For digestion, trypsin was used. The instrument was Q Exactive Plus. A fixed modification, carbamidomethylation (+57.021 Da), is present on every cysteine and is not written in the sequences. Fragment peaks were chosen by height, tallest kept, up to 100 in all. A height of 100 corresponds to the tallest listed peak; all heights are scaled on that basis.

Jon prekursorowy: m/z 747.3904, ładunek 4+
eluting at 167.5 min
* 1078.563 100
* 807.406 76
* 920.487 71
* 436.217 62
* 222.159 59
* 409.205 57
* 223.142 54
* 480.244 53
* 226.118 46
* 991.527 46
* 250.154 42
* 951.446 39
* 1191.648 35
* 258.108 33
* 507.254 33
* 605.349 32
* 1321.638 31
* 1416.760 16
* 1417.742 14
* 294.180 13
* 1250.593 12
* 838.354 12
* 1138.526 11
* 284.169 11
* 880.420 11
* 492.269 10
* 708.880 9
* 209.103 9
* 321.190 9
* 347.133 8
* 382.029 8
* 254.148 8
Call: no peptide assigned
Precursor neutral mass: 2985.532 Da